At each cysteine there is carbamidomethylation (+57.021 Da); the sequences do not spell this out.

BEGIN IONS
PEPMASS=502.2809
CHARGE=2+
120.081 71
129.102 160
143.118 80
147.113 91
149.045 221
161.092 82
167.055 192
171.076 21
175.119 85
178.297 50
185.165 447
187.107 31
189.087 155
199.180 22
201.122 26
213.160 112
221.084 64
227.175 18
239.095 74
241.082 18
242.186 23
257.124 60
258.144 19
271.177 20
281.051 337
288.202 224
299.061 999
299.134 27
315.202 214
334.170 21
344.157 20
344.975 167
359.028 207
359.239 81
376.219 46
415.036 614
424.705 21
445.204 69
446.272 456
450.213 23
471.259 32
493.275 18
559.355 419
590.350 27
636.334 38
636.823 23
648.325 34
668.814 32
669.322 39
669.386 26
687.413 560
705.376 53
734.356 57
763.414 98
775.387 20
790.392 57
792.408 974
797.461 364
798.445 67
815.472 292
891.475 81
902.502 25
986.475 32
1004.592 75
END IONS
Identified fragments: 175.119 is y(1) +R, 288.202 is y(2) +L, 359.239 is y(3) +A, 446.272 is y(4) +S, 559.355 is y(5) +I, 687.413 is y(6) +Q, 815.472 is y(7) +Q, 902.502 is y(8) +S, 189.087 is b(2) +TS, 445.204 is b(4) +QQ, 271.177 is y(2)-NH3, 797.461 is y(7)-H2O, 798.445 is y(7)-NH3, 171.076 is b(2)-H2O, 299.134 is b(3)-H2O, 161.092 is a(2), 493.275 is p-H2O 2+, 344.157 is SQQ internal
Likeliest peptide: TSQQISALR [99%]
Mods: none; Elemental formula: C41H74N14O15; Cleavages seen: 8 of 8; Protein: Kinesin-like protein KIF21B (KIF21B, O75037); Protein's organism: Homo sapiens; Order not shown by the fragments: none

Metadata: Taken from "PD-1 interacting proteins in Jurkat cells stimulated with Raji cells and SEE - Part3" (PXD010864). Source organism: Homo sapiens. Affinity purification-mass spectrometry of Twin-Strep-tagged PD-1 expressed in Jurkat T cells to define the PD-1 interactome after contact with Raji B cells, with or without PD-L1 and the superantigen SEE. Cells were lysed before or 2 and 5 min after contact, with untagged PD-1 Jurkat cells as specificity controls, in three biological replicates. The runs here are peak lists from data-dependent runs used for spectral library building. Experimental condition: strain: Jurkat T cells with Raji B cells; material: cell lysate; extract: Strep-Tactin affinity purification of PD-1 complexes. The protease here was trypsin. Source instrument: Orbitrap Fusion Lumos. Fragment peaks have been charge-reduced to 1+ wherever their charge could be determined.